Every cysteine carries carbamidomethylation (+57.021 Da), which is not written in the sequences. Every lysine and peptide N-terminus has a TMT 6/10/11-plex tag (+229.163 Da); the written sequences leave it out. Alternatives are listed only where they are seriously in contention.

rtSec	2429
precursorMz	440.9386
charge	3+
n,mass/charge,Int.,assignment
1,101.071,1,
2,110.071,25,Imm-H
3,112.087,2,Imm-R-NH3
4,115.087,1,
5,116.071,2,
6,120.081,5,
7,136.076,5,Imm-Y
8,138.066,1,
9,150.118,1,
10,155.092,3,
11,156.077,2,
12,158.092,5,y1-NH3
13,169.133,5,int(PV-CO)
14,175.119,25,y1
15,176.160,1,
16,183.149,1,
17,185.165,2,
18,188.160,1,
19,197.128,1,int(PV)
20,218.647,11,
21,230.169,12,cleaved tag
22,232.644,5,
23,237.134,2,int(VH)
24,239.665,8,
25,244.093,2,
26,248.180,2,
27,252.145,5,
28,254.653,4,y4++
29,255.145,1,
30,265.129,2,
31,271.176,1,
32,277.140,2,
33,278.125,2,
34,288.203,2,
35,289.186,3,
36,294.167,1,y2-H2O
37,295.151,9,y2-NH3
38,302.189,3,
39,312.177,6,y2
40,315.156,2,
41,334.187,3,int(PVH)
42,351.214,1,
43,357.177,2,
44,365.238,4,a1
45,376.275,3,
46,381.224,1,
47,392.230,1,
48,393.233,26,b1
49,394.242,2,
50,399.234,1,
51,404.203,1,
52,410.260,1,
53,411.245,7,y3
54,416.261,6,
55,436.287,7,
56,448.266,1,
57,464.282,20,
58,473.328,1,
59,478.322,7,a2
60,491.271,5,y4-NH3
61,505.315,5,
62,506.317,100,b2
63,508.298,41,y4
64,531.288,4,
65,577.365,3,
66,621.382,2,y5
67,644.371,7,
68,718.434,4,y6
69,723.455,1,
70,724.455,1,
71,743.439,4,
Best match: YIPPIPVHR, 99%
Modifications: only the fixed ones
Chemical formula: C61[13C]4H102N15[15N]O13
Share of listed intensity explained: 67%
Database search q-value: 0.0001
Protein: General transcription factor 3C polypeptide 1 (GTF3C1, Q12789)
Location: 888-896
Species: Homo sapiens

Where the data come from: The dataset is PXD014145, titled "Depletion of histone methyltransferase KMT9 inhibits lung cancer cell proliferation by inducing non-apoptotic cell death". Species: Homo sapiens. Sample conditions: strain: A549; material: cells; time: 3 days after transfection; medium: DMEM with 10% fetal calf serum; mixed conditions: siControl and siKMT9alpha knock-down, 4 replicates each. The digesting enzyme was trypsin. The mass spectrometer used was Q Exactive, with HCD as the fragmentation method.